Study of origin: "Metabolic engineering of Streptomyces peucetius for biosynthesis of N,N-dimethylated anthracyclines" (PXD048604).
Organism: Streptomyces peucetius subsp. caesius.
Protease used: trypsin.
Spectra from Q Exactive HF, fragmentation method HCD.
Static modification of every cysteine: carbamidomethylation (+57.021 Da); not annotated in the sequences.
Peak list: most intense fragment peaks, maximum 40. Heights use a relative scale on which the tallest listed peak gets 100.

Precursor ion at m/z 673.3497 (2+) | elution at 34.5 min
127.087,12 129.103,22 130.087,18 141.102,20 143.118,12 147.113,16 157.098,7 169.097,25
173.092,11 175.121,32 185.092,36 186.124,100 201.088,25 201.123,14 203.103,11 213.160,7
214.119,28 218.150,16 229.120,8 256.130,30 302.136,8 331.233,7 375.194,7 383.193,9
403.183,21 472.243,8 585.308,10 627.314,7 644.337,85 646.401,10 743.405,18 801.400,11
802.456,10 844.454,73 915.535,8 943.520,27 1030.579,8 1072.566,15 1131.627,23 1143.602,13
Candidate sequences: {"TTAEVTVPTVGDR": "90%"}
Chemical formula: C56H96N16O22; Theoretical neutral mass: 1344.6885 Da; Backbone bonds with an ion: 7 of 12; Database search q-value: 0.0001
Ions assigned: 129.103: int. VG-28, 157.098: int. VG, 173.092: int. TA, 175.121: y1, 185.092: b2-18, 201.088: int. AE, 201.123: int. VT, 203.103: b2, 229.120: int. EV, 256.130: b3-18, 302.136: int. TAE, 403.183: b4, 627.314: y6-17, 644.337: y6, 743.405: y7, 844.454: y8, 943.520: y9, 1072.566: y10, 1143.602: y11